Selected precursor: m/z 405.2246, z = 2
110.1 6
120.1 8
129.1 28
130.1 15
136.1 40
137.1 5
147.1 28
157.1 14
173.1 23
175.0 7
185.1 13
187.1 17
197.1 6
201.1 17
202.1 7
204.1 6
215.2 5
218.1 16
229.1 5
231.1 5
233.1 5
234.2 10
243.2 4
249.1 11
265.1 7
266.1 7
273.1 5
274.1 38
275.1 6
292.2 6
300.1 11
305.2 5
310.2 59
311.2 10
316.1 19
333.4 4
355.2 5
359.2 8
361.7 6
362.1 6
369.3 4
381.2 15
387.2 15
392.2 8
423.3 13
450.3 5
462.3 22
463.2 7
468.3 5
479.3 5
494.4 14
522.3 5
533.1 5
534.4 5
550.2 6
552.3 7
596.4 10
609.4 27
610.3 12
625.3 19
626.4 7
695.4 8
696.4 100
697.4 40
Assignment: ISGEIYK, 0.55 / ISDIYAK, 0.40
The fragments do not clearly separate these candidates.
Matched peaks under the best match: 147.1 [y1]; 310.2 [y2]; 423.3 [y3]; 552.3 [y4]; 609.4 [y5]; 305.2 [y5++]; 696.4 [y6]; 201.1 [b2]; 387.2 [b4]; 129.1 [y1-H2O]; 292.2 [y2-H2O]; 369.3 [b4-H2O]; 173.1 [a2]; 359.2 [a4]; 136.1 [Y immonium]; 610.3 [y5 isotope]; 697.4 [y6 isotope]

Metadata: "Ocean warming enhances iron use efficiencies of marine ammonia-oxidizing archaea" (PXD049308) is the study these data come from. The sample originates from Nitrosopumilus maritimus SCM1. Sample conditions: strain: SCM1; material: whole cells; medium: trace metal clean medium with 1 mM ammonia. Enzymatic digestion was performed using trypsin. Spectrometer: Orbitrap Fusion. Fragments were measured at unit resolution, so match them within 0.5 m/z.